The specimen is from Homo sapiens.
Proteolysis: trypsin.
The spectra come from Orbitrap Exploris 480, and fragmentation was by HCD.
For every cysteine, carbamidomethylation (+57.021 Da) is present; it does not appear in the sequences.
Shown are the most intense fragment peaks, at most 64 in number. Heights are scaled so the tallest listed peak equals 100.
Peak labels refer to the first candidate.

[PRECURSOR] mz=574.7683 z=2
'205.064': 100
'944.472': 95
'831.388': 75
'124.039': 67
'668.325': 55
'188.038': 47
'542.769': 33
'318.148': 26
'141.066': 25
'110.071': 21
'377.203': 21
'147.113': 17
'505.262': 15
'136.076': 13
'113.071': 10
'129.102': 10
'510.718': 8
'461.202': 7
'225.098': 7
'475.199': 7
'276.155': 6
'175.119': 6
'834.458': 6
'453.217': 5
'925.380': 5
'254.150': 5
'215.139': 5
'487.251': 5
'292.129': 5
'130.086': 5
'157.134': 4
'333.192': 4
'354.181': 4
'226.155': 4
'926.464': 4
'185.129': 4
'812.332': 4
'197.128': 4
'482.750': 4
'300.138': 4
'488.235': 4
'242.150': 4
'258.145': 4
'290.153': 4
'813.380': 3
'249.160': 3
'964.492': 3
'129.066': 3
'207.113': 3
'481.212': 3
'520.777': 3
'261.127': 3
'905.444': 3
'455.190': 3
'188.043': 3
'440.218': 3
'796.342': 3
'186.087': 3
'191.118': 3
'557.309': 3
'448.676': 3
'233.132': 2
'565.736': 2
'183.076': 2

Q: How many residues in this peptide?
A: A total of 9 residues.

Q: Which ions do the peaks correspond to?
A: y1-H2O (129.102) | y1-NH3 (130.086) | imm. Y (136.076) | b2-CH4SO (141.066) | y1 (147.113) | b2 (205.064) | int. M[+15.9949]L-CO (233.132) | b3-CH4SO (254.150) | y2-H2O (258.145) | int. M[+15.9949]L (261.127) | y2 (276.155) | a3 (290.153) | int. YQ (292.129) | b3-H2O (300.138) | b3 (318.148) | y3 (377.203) | int. LYY (440.218) | a4 (453.217) | int. YYQ (455.190) | b4 (481.212) | y4-H2O (487.251) | y4-NH3 (488.235) | y4 (505.262) | prec-CH4SO²⁺ (542.769) | y5 (668.325) | y6-H2O (813.380) | y6 (831.388) | y7-H2O (926.464) | y7 (944.472)

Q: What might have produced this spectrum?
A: GM[+15.9949]LYYQTEK
Assignment confidence: 0.99
Alternative assignments: none in contention

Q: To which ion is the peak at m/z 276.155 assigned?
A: The peak at m/z 276.155 is assigned to y2, which represents the last 2 residues (EK), charge 1+.

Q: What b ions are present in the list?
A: b2, b3 and b4.